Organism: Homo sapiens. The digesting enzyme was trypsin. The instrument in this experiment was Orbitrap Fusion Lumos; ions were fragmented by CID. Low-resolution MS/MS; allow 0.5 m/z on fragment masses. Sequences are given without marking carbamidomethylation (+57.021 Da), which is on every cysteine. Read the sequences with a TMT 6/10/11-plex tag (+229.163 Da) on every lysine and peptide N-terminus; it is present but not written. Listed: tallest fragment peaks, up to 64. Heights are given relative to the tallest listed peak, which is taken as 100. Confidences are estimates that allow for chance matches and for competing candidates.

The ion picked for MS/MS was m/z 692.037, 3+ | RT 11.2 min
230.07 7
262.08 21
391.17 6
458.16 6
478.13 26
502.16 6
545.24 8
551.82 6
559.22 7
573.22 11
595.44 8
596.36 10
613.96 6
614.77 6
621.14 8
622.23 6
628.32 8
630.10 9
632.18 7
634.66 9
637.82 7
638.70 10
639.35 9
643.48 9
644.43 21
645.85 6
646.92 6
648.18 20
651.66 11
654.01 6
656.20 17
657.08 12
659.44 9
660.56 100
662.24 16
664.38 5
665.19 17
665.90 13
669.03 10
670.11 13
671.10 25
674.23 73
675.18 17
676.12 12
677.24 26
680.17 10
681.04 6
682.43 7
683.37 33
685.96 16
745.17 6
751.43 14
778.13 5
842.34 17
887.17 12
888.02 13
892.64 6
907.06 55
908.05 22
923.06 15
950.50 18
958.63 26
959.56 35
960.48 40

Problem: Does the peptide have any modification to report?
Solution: None to report.

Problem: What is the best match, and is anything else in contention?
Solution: AGSGAPGGTSKGPAEESR
Match confidence: 0.99

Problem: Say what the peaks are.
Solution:
262.08  y2
391.17  y3
551.82  y8^2
595.44  y9^2
645.85  y10^2
674.23  y11^2
745.17  y7
751.43  y13^2
842.34  b15^2
907.06  b16^2
950.50  b17^2

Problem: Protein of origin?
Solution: Tyrosine-protein kinase ABL1 (ABL1, P00519), residues 857 to 874.